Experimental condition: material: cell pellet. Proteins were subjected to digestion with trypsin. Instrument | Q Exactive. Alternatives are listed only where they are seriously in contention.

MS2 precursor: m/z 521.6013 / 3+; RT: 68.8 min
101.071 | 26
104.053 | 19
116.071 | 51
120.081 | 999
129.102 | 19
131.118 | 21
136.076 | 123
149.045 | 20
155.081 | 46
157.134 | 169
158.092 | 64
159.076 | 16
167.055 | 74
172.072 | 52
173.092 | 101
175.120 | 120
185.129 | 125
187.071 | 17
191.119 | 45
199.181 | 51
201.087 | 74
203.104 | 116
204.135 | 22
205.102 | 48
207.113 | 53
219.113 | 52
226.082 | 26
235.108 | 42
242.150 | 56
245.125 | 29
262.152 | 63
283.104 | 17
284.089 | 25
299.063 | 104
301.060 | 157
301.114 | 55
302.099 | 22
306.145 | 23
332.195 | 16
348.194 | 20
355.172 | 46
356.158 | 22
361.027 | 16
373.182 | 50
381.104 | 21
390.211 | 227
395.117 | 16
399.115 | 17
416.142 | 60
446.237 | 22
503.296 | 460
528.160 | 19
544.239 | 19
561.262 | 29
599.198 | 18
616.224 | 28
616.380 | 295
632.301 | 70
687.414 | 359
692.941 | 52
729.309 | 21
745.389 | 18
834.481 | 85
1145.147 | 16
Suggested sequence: AENGEDLFALLQSR (very strong)
Modifications: none
Error: +5.4 ppm
Backbone bonds with an ion: 9 of 13
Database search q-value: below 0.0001
Precursor neutral mass: 1561.782 Da
Residues the ladder does not order: A1-E2, N3-D6
Peak annotations: 101.071 imm. Q; 120.081 imm. F; 157.134 int. AL-CO; 158.092 y1-NH3; 159.076 int. GE-CO; 172.072 int. NG; 173.092 a2; 175.120 y1; 185.129 int. AL; 187.071 int. GE; 191.119 int. FA-CO; 201.087 b2; 219.113 int. FA; 242.150 int. LQ; 245.125 y2-NH3; 262.152 y2; 283.104 int. ENG-H2O; 284.089 int. GED-H2O; 301.114 int. ENG; 302.099 int. GED; 332.195 int. LFA; 373.182 y3-NH3; 390.211 y3; 416.142 int. NGED; 503.296 y4; 599.198 b6-NH3; 616.224 b6; 616.380 y5; 687.414 y6; 729.309 b7; 834.481 y7